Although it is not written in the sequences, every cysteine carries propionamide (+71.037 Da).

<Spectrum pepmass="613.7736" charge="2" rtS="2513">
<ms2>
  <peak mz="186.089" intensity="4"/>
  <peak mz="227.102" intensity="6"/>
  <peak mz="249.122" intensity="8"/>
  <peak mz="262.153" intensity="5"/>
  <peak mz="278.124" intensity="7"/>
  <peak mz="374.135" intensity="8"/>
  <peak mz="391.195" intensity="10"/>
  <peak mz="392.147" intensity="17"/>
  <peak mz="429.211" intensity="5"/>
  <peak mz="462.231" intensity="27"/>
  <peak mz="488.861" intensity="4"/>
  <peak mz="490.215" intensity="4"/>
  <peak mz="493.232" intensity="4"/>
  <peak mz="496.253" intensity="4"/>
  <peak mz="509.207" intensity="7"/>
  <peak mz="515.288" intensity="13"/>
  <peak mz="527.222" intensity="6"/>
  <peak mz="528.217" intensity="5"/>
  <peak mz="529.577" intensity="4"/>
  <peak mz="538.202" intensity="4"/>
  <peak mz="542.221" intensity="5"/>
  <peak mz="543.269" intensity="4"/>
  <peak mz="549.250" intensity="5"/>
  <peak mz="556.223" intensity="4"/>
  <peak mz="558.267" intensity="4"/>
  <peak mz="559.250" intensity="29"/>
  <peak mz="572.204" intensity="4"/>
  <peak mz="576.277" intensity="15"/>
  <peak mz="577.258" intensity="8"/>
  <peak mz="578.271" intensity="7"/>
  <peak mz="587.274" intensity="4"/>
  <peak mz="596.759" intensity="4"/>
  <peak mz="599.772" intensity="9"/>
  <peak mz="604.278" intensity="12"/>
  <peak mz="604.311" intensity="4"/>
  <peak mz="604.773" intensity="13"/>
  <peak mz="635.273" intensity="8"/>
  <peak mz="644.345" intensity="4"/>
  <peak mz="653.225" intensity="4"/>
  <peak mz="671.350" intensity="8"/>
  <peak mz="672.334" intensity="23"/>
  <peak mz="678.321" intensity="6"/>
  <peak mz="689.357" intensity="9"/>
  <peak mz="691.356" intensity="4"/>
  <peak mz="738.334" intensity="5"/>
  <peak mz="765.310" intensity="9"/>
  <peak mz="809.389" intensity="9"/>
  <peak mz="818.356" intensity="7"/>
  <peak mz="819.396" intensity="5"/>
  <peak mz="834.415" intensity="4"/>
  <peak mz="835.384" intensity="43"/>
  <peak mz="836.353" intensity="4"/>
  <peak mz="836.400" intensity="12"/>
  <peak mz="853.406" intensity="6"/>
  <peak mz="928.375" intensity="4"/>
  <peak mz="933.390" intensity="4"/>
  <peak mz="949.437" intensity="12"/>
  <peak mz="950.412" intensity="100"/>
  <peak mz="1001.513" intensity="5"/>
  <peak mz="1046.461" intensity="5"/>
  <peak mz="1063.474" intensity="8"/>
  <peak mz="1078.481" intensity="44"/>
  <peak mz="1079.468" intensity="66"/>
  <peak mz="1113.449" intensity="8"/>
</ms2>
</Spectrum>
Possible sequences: unidentified
Neutral mass: 1225.533 Da

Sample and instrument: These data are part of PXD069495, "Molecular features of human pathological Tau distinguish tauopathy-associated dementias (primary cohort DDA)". Sample from Homo sapiens. Experimental condition: material: cerebral cortex; clinical group: chronic traumatic encephalopathy; extract: sarkosyl-insoluble fraction. The protein sample was treated with trypsin for digestion. Instrument: timsTOF Pro.